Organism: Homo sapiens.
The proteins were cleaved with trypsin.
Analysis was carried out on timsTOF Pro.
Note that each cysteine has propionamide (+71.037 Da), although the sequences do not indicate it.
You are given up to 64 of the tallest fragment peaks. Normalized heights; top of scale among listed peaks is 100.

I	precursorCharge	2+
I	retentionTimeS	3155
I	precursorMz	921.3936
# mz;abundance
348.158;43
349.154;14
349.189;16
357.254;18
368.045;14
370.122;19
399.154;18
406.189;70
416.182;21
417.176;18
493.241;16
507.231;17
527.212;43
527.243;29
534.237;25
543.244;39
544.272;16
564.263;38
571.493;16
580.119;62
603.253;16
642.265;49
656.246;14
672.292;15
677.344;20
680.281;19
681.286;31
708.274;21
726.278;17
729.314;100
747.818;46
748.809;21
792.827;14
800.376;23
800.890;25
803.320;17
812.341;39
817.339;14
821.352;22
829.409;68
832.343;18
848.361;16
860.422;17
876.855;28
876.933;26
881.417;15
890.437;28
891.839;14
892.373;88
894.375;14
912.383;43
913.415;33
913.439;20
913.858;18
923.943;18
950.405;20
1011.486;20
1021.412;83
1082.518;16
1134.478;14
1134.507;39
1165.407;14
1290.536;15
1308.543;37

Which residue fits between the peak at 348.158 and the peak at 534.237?
Measured gap 186.079 versus residue mass 186.079: a match to tryptophan (W).

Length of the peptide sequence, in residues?
It has 14 residues.

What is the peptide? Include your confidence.
#1 FAEWCLEYGEHGCR | high

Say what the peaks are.
729.314 y6; 892.373 y7; 1021.412 y8; 406.189 y3; 747.818 y11^2; 912.383 prec-H2O^2; 348.158 b3; 812.341 y12^2; 543.244 y4; 1134.507 y9; 1308.543 y10; 534.237 b4; 821.352 b6; 708.274 b5; 950.405 b7; 803.320 y12-H2O^2; 672.292 y5; 1290.536 y10-H2O